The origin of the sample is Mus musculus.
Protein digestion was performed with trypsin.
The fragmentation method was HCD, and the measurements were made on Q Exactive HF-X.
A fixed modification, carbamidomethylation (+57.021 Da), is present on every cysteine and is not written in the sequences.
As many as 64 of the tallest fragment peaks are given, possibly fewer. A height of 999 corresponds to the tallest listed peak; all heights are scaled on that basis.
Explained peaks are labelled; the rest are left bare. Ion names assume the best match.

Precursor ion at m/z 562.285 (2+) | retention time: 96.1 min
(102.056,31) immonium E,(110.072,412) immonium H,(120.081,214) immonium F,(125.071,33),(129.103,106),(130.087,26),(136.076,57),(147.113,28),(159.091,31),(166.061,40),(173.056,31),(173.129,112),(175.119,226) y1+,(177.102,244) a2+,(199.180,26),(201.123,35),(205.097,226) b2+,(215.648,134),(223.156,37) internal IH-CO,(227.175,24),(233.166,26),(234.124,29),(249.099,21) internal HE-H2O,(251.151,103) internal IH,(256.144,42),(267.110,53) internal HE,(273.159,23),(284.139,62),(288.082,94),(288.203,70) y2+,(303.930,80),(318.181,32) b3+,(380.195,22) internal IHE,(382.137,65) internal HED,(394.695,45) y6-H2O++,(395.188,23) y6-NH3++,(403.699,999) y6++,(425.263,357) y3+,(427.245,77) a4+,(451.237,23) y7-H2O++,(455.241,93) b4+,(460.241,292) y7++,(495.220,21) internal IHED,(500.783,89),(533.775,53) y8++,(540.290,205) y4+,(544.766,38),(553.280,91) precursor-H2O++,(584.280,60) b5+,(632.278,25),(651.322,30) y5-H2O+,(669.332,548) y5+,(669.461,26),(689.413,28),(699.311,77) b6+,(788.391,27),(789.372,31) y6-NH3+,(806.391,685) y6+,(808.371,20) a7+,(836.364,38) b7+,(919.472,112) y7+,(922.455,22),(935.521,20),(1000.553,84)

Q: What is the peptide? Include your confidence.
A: GFIHEDHLR (confidence 0.99)

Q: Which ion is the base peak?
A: The m/z 403.699 peak is y6++, meaning the last 6 residues (HEDHLR), charge 2+.